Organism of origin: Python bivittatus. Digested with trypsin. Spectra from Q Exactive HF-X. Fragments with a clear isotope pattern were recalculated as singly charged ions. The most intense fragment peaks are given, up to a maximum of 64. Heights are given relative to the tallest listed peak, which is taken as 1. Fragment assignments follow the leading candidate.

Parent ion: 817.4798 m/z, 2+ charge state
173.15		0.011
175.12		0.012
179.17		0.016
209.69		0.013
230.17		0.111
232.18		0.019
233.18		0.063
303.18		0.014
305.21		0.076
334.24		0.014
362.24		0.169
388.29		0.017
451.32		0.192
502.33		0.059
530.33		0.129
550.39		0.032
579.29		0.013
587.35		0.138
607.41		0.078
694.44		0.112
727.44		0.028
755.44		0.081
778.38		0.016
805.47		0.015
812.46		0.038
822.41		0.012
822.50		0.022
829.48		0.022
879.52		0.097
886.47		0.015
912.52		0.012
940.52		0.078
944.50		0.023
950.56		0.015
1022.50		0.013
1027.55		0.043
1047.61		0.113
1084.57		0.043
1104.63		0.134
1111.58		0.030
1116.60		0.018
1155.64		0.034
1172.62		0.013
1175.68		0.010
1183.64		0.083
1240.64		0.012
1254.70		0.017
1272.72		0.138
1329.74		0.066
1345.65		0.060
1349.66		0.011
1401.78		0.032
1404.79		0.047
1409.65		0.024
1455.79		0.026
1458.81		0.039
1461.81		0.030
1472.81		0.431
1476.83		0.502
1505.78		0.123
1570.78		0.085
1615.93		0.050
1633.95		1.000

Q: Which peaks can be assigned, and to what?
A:
y1+ +K[TMTpro]: 451.32
y2+ +V: 550.39
y3+ +G: 607.41
y4+ +S: 694.44
y5+ +Q: 822.50
y6+ +G: 879.52
y7+ +A: 950.56
y8+ +P: 1047.61
y9+ +G: 1104.63
y10+ +A: 1175.68
y11+ +P: 1272.72
b1+ +[TMTpro]-G: 362.24
b3+ +PA: 530.33
b4+ +G: 587.35
b6+ +PA: 755.44
b7+ +G: 812.46
b8+ +Q: 940.52
b9+ +S: 1027.55
b10+ +G: 1084.57
b11+ +V: 1183.64
y5-NH3+: 805.47
y11-H2O+: 1254.70
a1+: 334.24
a3+: 502.33
a6+: 727.44
a8+: 912.52
a11+: 1155.64
precursor+: 1633.95
cleaved tag: 305.21

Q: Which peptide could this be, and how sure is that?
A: [TMTpro]-GPAGPAGQSGVK[TMTpro]
Posterior probability: 99%

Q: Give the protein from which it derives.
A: Collagen alpha-1(III) chain (COL3A1, A0A9F2QZ14), residues 968 to 979.

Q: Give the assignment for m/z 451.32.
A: m/z 451.32 is assigned as y1+, that is, the last residue (K), charge 1+.

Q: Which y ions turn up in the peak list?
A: y1, y2, y3, y4, y5, y6, y7, y8, y9, y10 and y11.

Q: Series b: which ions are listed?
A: b1, b3, b4, b6, b7, b8, b9, b10 and b11.